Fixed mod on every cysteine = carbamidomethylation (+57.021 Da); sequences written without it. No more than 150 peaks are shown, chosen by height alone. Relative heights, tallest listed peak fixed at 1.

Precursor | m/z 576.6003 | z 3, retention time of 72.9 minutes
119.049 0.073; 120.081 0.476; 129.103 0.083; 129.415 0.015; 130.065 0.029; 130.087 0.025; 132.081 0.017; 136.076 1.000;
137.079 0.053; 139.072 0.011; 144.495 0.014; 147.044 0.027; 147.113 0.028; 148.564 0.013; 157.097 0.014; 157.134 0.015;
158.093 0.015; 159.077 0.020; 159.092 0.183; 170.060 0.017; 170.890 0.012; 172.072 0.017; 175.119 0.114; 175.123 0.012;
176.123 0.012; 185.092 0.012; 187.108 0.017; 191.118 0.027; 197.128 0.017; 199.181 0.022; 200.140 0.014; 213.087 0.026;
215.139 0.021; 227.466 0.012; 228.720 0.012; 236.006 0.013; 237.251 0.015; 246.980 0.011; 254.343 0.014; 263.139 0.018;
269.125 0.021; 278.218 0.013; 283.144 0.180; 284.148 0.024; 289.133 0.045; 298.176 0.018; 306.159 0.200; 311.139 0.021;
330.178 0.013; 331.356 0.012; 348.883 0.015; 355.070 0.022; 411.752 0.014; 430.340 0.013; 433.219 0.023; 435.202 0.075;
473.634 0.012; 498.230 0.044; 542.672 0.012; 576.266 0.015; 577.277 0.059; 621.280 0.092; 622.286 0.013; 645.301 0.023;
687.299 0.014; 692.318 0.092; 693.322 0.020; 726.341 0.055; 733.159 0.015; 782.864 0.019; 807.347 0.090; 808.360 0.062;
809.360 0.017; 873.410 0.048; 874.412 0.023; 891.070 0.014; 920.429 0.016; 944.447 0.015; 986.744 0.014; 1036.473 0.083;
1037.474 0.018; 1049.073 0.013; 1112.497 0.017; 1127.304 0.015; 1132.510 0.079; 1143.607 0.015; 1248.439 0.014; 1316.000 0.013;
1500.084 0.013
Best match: YFERPDIDAWEMR - 0.99
Chemical formula: C78H110N20O23S; Error: +1.0 ppm; Intensity explained: 72%; Precursor neutral mass: 1726.779 Da
Fragment ions: 175.119: y1; 306.159: y2; 435.202: y3; 621.280: y4; 692.318: y5; 807.347: y6; 920.429: y7; 1132.510: y9; 782.864: y12²⁺; 311.139: b2; 808.360: b6; 1036.473: b8; 158.093: y1-NH3; 289.133: y2-NH3; 283.144: a2; 185.092: internal PD-CO; 213.087: internal PD; 433.219: internal FER; 498.230: internal ERPD; 120.081: F immonium; 136.076: Y immonium; 159.092: W immonium; 137.079: Y immonium 13C; 176.123: y1 13C; 284.148: a2 13C; 622.286: y4 13C; 693.322: y5 13C; 809.360: b6 13C; 1037.474: b8 13C

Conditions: The sample was digested using trypsin. MS instrument: Q Exactive.